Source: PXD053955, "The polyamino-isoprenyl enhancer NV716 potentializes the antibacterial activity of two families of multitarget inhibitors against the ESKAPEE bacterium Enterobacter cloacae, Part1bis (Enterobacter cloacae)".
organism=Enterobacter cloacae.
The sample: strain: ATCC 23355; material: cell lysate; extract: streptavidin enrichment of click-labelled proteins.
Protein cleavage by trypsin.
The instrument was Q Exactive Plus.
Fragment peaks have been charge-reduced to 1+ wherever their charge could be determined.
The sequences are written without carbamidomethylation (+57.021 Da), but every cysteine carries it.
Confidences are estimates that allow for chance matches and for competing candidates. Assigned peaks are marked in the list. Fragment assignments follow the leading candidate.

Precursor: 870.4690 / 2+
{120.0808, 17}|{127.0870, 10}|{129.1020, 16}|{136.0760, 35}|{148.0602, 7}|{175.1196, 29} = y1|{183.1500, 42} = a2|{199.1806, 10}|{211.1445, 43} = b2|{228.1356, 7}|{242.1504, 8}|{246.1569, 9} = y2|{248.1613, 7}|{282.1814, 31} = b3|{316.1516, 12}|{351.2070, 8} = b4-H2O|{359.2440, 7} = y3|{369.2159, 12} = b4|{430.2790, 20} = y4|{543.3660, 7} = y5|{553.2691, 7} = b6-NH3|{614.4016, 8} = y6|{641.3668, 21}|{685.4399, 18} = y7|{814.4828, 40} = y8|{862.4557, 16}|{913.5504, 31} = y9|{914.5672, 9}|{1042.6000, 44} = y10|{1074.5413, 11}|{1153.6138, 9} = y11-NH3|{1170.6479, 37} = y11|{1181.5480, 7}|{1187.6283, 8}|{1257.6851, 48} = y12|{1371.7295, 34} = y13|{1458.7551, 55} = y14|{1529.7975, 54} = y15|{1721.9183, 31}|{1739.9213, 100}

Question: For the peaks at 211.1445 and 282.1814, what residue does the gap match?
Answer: The interval measures 71.0369 and matches alanine (A), residue mass 71.0371.

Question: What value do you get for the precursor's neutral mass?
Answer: The neutral mass is 1738.923 Da, from (m/z − 1.00728) × 2.

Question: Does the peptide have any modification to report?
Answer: None to report.

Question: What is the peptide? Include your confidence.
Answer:
1) PLASNSQEVEAAIALAR: high, 99%

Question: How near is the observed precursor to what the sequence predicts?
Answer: Compared with the calculated m/z (870.4680), the error amounts to +1.2 ppm.

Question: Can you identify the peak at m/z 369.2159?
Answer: At m/z 369.2159: b4, corresponding to the first 4 residues (PLAS), charge 1+.

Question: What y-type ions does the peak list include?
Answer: y1, y2, y3, y4, y5, y6, y7, y8, y9, y10, y11, y12, y13, y14 and y15.